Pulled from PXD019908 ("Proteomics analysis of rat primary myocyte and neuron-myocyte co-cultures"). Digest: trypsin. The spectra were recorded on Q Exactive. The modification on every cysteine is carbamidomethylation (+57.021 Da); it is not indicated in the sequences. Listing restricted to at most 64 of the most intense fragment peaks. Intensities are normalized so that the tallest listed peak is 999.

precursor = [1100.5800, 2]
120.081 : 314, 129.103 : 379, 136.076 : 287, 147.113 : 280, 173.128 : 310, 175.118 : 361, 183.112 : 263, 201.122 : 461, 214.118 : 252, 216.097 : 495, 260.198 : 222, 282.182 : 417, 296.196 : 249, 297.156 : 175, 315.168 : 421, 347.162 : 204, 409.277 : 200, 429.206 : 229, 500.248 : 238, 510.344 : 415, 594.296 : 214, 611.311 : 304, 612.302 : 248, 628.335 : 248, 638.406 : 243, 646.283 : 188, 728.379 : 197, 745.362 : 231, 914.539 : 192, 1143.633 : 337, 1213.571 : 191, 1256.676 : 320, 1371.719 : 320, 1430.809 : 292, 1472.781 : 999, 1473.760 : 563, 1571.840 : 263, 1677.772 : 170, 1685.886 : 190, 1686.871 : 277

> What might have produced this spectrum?
#1 VTVNTNVTDLNDYLQHILK	99%

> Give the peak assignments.
y1-18 129.10 | Imm-Y 136.08 | y1 147.11 | a2 173.13 | b2-18 183.11 | b2 201.12 | internal VN 214.12 | internal NT 216.10 | y2 260.20 | b3-18 282.18 | internal TVN-18 297.16 | internal TVN 315.17 | internal VNTN 429.21 | y4 510.34 | b6-18 611.31 | b6-17 612.30 | y5 638.41 | y12-17^2 728.38 | y7 914.54 | y9 1143.63 | y10 1256.68 | y11 1371.72 | y12 1472.78 | y13 1571.84 | y14 1685.89

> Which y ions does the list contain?
y1, y2, y4, y5, y7, y9, y10, y11, y12, y13 and y14.

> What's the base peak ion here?
Ion y12 is the peak at m/z 1472.781: the last 12 residues (TDLNDYLQHILK), charge 1+.

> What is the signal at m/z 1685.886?
mz=1685.886; ion=y14; description=the last 14 residues (NVTDLNDYLQHILK), charge 1+

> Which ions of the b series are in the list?
b2.